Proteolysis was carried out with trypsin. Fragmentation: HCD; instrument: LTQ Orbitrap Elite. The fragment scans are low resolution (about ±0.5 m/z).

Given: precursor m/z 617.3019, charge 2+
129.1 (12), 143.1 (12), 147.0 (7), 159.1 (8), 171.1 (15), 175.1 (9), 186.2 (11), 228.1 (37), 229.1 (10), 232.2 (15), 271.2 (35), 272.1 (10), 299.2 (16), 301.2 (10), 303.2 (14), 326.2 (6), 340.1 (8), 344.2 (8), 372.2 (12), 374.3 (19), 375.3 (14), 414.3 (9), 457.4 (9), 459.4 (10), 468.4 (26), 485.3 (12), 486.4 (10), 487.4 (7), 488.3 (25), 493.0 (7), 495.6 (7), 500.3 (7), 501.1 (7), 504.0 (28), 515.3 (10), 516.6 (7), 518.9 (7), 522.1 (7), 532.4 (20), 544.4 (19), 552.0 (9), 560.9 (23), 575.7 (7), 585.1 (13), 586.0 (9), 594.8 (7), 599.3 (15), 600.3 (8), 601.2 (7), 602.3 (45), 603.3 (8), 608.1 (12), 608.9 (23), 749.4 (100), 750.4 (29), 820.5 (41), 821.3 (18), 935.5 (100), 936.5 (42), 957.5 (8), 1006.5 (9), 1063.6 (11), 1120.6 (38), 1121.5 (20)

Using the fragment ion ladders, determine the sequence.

The precursor is at m/z 617.3019, its charge is 2+, and its neutral mass is 1232.589 Da.

Series: y; read from: C-terminus; start: water plus a proton (19.018):
y1 175.1: +156.1 = R
y2 232.2: +57.1 = G
y3 303.2: +71.0 = A
y4 374.3: +71.1 = A
y5 488.3: +114.0 = N
y6 602.3: +114.0 = N
y7 749.4: +147.1 = F
y8 820.5: +71.1 = A
y9 935.5: +115.0 = D
y10 1006.5: +71.0 = A
y11 1063.6: +57.1 = G
y12 1120.6: +57.0 = G
Subtracting the last y ion from MH+: 113.0 = L/I

For the b series, read from the N-terminus and start from a proton (1.007):
b2 171.1: +170.1 = a gap consistent with A + V, or G + L/I
b3 228.1: +57.0 = G
b4 299.2: +71.1 = A
b5 414.3: +115.1 = D
b6 485.3: +71.0 = A

Matched peptide: IGGADAFNNAAGR. Calculated mass: 1232.590 Da. Telling L from I takes more than these masses.

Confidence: high, 99%
Ion assignments: 175.1 y1, 232.2 y2, 303.2 y3, 374.3 y4, 488.3 y5, 602.3 y6, 749.4 y7, 820.5 y8, 935.5 y9, 468.4 y9++, 1006.5 y10, 504.0 y10++, 1063.6 y11, 532.4 y11++, 1120.6 y12, 560.9 y12++, 171.1 b2, 228.1 b3, 299.2 b4, 414.3 b5, 485.3 b6, 143.1 a2, 271.2 a4, 603.3 y6 isotope, 750.4 y7 isotope, 821.3 y8 isotope, 936.5 y9 isotope, 1121.5 y12 isotope